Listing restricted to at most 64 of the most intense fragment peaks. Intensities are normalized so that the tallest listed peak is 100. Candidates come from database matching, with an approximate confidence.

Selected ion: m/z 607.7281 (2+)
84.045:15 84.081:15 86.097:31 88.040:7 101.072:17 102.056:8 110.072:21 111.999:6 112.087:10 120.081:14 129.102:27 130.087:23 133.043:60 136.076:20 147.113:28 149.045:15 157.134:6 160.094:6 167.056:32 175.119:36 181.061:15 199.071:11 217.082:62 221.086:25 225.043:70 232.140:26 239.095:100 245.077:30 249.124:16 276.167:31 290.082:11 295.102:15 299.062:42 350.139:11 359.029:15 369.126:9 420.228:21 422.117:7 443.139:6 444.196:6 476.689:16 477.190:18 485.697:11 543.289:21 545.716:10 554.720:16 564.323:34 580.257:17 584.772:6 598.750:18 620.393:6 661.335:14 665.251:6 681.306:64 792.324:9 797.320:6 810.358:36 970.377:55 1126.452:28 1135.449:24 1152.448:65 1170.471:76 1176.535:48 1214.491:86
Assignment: DEC(cam)ETC(cam)C(cam)IK
Estimated confidence: 99%
Lower-ranked matches: -
Mods: carbamidomethylation on C3, carbamidomethylation on C6 and carbamidomethylation on C7
Calculated mass: 1213.4413 Da
Explained intensity: 34%
Backbone bonds with an ion: 6 of 8
Precursor neutral mass: 1213.442 Da
Order not fixed by the main ion series: D1-E2, C7-I8
Fragment assignments: 84.045: immonium E-H2O, 84.081: immonium K-NH3, 86.097: immonium L/I, 88.040: a1, 102.056: immonium E, 129.102: y1-H2O, 130.087: y1-NH3, 133.043: immonium C(cam), 147.113: y1, 217.082: a2, 245.077: b2, 420.228: y3, 422.117: internal-TC(cam)C(cam), 476.689: y7-H2O++, 477.190: y7-H2O++ iso1, 485.697: y7++, 580.257: y4, 681.306: y5, 810.358: y6, 970.377: y7

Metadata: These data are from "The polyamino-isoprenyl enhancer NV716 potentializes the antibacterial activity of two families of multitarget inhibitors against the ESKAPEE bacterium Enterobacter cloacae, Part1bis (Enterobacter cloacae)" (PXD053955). Sample from Enterobacter cloacae. Conditions of this sample: strain: ATCC 23355; material: cell lysate; extract: streptavidin enrichment of click-labelled proteins. Proteolytic enzyme: trypsin. Instrument | Q Exactive Plus. Multiply charged fragments may be listed at their singly charged m/z, since the data were charge-deconvoluted.